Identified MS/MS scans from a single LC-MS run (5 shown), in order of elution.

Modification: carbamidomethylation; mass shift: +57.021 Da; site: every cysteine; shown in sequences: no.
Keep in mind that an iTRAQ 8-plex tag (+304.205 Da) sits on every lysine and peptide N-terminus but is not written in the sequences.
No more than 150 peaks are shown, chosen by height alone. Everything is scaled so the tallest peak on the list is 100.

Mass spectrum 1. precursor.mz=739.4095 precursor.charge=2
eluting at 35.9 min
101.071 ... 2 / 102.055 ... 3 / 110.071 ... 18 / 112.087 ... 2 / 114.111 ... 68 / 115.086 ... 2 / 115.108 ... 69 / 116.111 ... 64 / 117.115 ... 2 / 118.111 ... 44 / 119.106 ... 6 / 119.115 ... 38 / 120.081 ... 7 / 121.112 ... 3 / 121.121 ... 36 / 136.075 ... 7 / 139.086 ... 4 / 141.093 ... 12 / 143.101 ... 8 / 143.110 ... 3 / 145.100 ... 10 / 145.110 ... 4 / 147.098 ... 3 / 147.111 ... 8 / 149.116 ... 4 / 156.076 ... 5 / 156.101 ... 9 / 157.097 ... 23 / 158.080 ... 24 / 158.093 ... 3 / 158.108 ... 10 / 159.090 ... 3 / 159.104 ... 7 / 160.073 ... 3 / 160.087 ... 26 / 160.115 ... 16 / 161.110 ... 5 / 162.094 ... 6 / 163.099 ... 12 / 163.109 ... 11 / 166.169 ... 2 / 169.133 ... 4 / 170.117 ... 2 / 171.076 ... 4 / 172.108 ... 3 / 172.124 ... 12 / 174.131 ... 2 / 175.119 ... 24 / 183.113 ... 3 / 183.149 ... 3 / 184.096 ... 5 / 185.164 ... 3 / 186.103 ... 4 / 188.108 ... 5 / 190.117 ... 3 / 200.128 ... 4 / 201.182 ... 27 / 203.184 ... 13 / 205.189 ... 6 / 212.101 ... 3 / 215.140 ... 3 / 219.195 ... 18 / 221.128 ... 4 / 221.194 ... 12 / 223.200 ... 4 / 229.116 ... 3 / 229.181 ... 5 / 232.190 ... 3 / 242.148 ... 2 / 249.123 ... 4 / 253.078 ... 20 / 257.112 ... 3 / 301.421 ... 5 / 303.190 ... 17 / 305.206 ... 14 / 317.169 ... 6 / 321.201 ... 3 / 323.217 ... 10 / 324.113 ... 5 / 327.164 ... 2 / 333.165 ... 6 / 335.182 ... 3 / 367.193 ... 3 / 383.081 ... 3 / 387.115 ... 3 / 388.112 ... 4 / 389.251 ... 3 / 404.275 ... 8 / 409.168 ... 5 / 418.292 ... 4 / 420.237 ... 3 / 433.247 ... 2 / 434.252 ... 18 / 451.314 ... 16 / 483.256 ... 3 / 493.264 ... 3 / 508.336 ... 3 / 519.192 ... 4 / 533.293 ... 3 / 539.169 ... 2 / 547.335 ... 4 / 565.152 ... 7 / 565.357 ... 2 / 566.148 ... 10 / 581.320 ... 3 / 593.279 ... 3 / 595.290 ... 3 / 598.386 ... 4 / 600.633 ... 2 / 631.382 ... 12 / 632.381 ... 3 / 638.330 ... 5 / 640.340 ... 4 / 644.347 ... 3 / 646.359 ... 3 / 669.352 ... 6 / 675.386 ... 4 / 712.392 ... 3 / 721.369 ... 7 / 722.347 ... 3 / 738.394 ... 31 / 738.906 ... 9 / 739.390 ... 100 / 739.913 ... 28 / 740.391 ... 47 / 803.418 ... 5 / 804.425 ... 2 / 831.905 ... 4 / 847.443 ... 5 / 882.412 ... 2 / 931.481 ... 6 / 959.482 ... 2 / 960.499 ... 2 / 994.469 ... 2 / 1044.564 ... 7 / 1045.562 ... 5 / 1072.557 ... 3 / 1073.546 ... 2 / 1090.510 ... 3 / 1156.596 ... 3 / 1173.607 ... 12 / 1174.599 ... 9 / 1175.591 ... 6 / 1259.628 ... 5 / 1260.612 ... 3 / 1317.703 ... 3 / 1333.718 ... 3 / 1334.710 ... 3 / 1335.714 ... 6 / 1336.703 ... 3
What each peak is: {"175.119": "y1 +R", "389.251": "y3 +IT", "631.382": "y5 +LE", "803.418": "y7 +GD", "931.481": "y8 +Q", "1044.564": "y9 +I", "434.252": "b1 +E", "547.335": "b2 +I", "675.386": "b3 +Q", "847.443": "b5 +GD", "158.093": "y1-NH3", "1072.557": "b7-NH3", "101.071": "imm(Q)", "102.055": "imm(E)", "112.087": "imm(R-NH3)", "114.111": "reporter", "115.108": "reporter", "116.111": "reporter", "117.115": "reporter", "118.111": "reporter", "119.106": "reporter", "119.115": "reporter", "121.112": "reporter", "121.121": "reporter", "632.381": "y5 isotope", "804.425": "y7 isotope", "1045.562": "y9 isotope"}
Candidate peptides:
#1 EIQGDLEITR (confidence 0.90)
Calculated mass: 1476.8091 Da

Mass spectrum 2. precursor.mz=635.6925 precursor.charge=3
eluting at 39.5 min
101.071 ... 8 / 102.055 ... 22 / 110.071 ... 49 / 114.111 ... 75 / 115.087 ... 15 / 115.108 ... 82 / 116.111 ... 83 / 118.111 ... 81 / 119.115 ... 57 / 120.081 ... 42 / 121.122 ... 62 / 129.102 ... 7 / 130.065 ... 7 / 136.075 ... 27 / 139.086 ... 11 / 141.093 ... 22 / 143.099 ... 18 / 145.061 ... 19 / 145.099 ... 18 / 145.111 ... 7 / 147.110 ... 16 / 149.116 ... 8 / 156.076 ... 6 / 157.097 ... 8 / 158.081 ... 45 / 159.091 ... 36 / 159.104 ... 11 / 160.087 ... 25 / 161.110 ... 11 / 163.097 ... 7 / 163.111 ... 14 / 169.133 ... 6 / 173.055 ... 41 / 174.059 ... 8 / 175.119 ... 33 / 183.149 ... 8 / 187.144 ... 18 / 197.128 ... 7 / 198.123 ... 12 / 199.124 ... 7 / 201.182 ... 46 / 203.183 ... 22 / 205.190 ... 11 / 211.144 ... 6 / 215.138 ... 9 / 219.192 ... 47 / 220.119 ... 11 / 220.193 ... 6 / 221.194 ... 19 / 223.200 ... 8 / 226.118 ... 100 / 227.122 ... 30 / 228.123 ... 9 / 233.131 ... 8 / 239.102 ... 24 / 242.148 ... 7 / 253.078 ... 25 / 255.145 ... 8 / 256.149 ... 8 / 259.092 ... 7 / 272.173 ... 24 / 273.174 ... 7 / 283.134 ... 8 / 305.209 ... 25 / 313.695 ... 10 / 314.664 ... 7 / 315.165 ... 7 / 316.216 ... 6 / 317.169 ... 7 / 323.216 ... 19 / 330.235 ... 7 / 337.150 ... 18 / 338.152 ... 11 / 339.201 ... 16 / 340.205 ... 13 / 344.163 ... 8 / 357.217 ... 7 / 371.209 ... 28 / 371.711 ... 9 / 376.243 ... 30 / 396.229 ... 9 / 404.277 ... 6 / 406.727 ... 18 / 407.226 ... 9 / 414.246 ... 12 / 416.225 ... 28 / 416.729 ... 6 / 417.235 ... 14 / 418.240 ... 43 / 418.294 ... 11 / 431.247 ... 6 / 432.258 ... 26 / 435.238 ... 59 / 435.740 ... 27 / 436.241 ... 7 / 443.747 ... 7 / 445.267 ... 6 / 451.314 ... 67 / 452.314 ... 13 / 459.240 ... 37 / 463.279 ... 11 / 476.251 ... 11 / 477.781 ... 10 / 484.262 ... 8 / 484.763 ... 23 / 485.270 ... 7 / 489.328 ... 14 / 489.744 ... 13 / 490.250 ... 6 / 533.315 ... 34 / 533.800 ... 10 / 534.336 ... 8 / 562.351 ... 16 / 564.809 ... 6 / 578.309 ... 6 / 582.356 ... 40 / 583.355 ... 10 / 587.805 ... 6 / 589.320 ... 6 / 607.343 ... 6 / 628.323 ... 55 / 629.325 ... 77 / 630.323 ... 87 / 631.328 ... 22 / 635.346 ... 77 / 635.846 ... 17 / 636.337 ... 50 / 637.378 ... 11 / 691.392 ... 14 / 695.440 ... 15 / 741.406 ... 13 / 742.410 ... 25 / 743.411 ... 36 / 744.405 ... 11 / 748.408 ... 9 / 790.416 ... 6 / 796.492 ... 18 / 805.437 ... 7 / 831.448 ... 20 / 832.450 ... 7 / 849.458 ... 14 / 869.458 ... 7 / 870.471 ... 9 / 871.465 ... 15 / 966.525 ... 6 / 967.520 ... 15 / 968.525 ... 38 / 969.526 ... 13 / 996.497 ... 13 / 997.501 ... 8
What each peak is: {"451.314": "y1 +K", "582.356": "y2 +M", "695.440": "y3 +L", "796.492": "y4 +T", "376.243": "b1 +A", "463.279": "b2 +S", "562.351": "b3 +V", "691.392": "b4 +E", "748.408": "b5 +G", "849.458": "b6 +T", "996.497": "b7 +M(+15.99)", "445.267": "b2-H2O", "831.448": "b6-H2O", "102.055": "imm(E)", "305.209": "tag ion", "114.111": "reporter", "115.108": "reporter", "116.111": "reporter", "118.111": "reporter", "119.115": "reporter", "121.122": "reporter", "452.314": "y1 isotope", "583.355": "y2 isotope", "832.450": "b6-H2O isotope", "997.501": "b7 isotope"}
Candidate peptides:
#1 ASVEGTM(+15.99)ITLMK (confidence 0.90)
Calculated mass: 1904.0572 Da

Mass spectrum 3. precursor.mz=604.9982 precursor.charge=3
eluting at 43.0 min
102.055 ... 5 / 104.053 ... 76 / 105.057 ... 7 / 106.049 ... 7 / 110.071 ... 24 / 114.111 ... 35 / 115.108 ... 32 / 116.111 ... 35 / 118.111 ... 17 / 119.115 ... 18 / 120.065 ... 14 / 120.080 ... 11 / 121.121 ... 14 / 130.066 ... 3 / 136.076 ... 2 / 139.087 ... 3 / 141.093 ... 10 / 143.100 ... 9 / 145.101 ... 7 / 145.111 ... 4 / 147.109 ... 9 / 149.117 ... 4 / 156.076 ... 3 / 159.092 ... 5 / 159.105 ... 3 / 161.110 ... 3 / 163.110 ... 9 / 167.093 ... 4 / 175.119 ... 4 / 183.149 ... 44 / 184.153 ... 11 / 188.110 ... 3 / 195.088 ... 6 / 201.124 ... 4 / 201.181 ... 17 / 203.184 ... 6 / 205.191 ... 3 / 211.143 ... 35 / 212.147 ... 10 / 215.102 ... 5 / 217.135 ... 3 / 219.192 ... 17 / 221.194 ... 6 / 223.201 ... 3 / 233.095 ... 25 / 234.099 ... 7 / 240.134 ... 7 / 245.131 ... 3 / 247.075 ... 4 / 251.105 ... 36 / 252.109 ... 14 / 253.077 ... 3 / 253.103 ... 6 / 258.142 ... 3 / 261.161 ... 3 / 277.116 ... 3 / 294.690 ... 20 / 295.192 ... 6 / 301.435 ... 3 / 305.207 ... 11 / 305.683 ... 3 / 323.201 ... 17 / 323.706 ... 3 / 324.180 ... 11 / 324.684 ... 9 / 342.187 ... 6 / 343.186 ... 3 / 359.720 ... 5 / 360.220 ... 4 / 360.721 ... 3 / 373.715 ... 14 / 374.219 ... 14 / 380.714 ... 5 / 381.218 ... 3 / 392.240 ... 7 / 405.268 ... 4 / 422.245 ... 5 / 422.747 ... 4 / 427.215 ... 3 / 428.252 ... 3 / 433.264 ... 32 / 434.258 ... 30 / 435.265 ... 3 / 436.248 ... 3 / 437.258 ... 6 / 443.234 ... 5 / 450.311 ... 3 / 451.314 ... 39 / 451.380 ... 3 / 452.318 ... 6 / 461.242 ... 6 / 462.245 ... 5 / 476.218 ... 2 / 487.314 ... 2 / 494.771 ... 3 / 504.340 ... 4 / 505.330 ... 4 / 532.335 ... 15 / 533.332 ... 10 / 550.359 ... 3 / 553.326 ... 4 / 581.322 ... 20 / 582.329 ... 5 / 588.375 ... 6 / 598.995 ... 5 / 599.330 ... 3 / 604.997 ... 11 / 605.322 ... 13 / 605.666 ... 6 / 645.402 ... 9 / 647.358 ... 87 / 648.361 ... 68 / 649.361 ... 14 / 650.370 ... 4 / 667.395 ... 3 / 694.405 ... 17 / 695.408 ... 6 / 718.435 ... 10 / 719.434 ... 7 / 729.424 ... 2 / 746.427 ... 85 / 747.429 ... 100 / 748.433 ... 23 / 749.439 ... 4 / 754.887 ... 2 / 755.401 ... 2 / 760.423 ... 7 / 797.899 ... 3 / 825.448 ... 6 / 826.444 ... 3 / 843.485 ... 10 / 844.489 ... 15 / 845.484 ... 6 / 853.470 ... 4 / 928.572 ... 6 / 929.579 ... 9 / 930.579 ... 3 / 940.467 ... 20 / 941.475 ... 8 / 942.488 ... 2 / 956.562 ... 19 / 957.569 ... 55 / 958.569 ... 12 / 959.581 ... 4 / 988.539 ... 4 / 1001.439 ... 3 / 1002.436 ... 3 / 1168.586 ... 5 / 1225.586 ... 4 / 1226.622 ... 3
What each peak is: {"451.314": "y1 +K", "588.375": "y2 +H", "294.690": "y2 2+", "645.402": "y3 +G", "323.201": "y3 2+", "760.423": "y4 +D", "380.714": "y4 2+", "437.258": "y5 2+ +L", "988.539": "y6 +D", "494.771": "y6 2+", "434.258": "b1 +E", "581.322": "b2 +F", "694.405": "b3 +L", "825.448": "b4 +M", "940.467": "b5 +D", "1168.586": "b7 +LD", "1225.586": "b8 +G", "428.252": "y5-H2O 2+", "553.326": "a2", "598.995": "p-H2O 3+", "604.997": "p 3+", "102.055": "imm(E)", "104.053": "imm(M)", "110.071": "imm(H)", "114.111": "reporter", "115.108": "reporter", "116.111": "reporter", "118.111": "reporter", "119.115": "reporter", "121.121": "reporter", "105.057": "imm(M) isotope", "295.192": "y2 2+ isotope", "323.706": "y3 2+ isotope", "381.218": "y4 2+ isotope", "435.265": "b1 isotope", "452.318": "y1 isotope", "582.329": "b2 isotope", "599.330": "p-H2O 3+ isotope", "695.408": "b3 isotope", "826.444": "b4 isotope", "941.475": "b5 isotope"}
Candidate peptides:
#1 EFLMDLDGHK (confidence 0.99)
Calculated mass: 1811.9701 Da

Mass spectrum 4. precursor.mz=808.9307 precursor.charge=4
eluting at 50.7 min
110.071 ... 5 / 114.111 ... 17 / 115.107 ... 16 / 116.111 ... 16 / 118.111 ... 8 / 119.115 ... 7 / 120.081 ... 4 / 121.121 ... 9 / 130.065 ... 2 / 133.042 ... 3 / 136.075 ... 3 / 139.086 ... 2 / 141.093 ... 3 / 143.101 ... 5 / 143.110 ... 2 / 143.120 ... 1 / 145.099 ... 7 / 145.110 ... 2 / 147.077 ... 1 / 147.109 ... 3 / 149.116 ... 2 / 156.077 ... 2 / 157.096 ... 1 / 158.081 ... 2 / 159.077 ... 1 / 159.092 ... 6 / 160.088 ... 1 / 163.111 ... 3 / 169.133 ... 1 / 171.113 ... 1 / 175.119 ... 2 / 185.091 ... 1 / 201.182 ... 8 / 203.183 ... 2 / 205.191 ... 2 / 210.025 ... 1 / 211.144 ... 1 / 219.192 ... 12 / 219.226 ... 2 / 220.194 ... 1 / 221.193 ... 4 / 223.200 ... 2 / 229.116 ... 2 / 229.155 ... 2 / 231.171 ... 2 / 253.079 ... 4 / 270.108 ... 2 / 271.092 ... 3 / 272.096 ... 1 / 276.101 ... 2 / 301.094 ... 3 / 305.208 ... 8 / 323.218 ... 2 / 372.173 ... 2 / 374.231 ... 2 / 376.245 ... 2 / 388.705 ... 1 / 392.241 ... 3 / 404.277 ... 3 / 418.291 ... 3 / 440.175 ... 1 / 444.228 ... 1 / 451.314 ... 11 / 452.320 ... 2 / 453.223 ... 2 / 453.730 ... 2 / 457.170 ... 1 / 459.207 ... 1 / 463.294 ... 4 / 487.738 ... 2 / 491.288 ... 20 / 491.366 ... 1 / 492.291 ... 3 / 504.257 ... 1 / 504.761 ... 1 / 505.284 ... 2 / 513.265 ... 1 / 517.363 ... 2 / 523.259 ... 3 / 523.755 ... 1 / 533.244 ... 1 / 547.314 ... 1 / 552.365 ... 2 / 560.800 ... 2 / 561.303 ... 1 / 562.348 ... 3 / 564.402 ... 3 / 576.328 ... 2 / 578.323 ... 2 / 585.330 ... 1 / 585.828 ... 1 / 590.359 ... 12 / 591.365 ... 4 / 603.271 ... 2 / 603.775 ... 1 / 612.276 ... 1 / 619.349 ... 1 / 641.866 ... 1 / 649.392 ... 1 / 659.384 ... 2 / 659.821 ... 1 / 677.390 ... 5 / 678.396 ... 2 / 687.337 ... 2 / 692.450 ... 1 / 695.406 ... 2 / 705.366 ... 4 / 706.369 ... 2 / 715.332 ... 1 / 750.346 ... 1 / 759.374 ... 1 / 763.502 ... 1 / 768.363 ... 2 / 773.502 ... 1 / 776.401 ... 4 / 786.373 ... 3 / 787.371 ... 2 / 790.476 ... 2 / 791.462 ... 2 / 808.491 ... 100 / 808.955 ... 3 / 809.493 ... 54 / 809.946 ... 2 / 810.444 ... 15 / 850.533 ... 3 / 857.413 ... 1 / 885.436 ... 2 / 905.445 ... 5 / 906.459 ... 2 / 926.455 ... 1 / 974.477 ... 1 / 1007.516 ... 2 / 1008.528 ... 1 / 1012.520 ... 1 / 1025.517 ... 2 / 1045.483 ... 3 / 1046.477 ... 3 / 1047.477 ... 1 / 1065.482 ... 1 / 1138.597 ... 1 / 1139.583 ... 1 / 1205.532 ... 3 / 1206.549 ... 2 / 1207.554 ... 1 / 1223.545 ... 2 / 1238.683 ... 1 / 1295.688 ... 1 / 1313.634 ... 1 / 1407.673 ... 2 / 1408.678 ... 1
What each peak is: {"451.314": "y1 +K", "564.402": "y2 +I", "692.450": "y3 +Q", "763.502": "y4 +A", "850.533": "y5 +S", "547.314": "y7 2+ +GW", "1295.688": "y9 +DS", "392.241": "b1 +S", "576.328": "b3 +PS", "1025.517": "b8", "1138.597": "b9 +L", "1007.516": "b8-H2O", "159.092": "imm(W)", "114.111": "reporter", "115.107": "reporter", "116.111": "reporter", "118.111": "reporter", "119.115": "reporter", "121.121": "reporter", "452.320": "y1 isotope", "1008.528": "b8-H2O isotope"}
Candidate peptides:
#1 SPSFGSGTLVGVGIGTESDSGWSAQIK (confidence 0.90)
Calculated mass: 3231.6873 Da

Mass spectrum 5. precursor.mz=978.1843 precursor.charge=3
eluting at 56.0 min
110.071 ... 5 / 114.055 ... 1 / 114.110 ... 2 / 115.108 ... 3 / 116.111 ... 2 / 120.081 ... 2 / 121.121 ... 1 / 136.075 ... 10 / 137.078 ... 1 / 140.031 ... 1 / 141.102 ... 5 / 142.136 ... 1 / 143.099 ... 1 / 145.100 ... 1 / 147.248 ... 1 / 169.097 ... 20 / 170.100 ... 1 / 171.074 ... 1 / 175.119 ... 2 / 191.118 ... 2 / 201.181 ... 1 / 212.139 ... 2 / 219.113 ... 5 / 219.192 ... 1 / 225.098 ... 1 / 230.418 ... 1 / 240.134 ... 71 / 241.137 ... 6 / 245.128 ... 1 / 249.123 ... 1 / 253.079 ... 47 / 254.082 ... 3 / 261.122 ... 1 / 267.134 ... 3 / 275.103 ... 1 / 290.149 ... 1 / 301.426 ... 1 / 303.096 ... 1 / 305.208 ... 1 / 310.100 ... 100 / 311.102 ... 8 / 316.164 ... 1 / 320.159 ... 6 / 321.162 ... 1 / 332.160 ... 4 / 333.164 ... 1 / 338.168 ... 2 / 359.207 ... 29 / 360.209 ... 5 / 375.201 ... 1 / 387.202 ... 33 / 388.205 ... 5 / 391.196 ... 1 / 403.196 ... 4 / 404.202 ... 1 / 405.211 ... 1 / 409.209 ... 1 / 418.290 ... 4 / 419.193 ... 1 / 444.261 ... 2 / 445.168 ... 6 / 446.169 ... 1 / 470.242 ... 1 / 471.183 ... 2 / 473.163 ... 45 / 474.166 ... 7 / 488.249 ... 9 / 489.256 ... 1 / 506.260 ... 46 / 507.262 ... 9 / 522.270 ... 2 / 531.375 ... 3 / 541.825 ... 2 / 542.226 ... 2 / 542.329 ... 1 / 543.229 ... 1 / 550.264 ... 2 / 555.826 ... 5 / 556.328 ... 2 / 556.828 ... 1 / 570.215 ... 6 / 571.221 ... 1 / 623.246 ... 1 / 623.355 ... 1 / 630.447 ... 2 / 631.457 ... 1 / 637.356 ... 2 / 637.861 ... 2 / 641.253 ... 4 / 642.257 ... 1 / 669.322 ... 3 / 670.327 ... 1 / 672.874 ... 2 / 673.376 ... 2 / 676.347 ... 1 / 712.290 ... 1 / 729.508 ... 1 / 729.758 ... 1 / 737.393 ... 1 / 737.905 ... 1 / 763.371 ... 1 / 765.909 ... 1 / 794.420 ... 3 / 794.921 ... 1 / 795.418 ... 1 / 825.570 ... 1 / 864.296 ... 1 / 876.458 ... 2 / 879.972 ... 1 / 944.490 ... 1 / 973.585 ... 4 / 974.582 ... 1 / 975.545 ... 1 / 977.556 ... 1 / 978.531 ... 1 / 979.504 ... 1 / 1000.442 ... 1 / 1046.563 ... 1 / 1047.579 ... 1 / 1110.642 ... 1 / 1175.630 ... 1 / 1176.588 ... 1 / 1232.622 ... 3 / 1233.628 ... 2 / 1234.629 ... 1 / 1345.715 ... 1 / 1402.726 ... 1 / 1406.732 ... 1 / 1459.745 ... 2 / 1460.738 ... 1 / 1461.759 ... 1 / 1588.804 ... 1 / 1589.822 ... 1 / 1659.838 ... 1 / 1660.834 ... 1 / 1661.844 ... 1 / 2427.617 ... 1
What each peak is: {"175.119": "y1 +R", "676.347": "y6", "763.371": "y7 +S", "876.458": "y8 +L", "1046.563": "y10 +AV", "1232.622": "y12 +GE", "1345.715": "y13 +I", "1402.726": "y14 +G", "1459.745": "y15 +G", "1588.804": "y16 +E", "1659.838": "y17 +A", "418.290": "b1 +I", "531.375": "b2 +I", "630.447": "b3 +V", "729.508": "b4 +V", "973.585": "b6 +ED", "1110.642": "b7 +H", "555.826": "b7 2+", "637.356": "b8 2+ +Y", "672.874": "b9 2+ +A", "737.393": "b10 2+ +E", "765.909": "b11 2+ +G", "794.420": "b12 2+ +G", "110.071": "imm(H)", "136.075": "imm(Y)", "114.110": "reporter", "115.108": "reporter", "116.111": "reporter", "121.121": "reporter", "137.078": "imm(Y) isotope", "556.328": "b7 2+ isotope", "556.828": "b7 2+ 2nd isotope", "637.861": "b8 2+ isotope", "673.376": "b9 2+ isotope", "794.921": "b12 2+ isotope", "795.418": "b12 2+ 2nd isotope", "974.582": "b6 isotope", "1233.628": "y12 isotope", "1234.629": "y12 2nd isotope", "1460.738": "y15 isotope", "1660.834": "y17 isotope", "1661.844": "y17 2nd isotope"}
Candidate peptides:
#1 IIVVEDHYAEGGIGEAVLSAVAMER (confidence 0.90)
Calculated mass: 2931.5319 Da

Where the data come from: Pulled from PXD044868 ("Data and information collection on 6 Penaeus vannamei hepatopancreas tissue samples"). The sample material stems from Penaeus vannamei. Sample details: material: hepatopancreas; treatment: white spot syndrome virus infection; time: 12 h post infection. Digestion enzyme: trypsin. The measurements were made on Q Exactive HF.